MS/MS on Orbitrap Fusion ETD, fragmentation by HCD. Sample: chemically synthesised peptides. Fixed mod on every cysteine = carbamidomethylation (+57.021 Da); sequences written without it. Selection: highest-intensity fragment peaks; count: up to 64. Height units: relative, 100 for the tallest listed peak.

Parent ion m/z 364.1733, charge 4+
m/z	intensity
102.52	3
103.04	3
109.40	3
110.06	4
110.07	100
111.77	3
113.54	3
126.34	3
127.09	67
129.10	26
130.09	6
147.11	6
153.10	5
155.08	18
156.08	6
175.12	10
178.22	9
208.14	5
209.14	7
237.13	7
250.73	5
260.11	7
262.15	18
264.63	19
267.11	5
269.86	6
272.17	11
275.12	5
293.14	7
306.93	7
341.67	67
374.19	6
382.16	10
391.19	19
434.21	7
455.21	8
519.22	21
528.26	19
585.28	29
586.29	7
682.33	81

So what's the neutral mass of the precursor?
M = (m/z − 1.00728) × 4 = 1452.664 Da.

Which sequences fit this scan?
1. GPPM[+15.9949]HHVPGHESR (0.99)

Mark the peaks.
* 110.07 = imm(H)
* 127.09 = a2
* 155.08 = b2
* 175.12 = y1
* 209.14 = HV-CO internal
* 237.13 = HV internal
* 262.15 = y2
* 264.63 = y4(2+)
* 267.11 = HE internal
* 275.12 = HH internal
* 293.14 = y5(2+)
* 341.67 = y6(2+)
* 374.19 = HHV internal
* 382.16 = PM[+15.9949]H internal
* 391.19 = y3
* 519.22 = PM[+15.9949]HH internal
* 585.28 = y5
* 586.29 = y5 M+1
* 682.33 = y6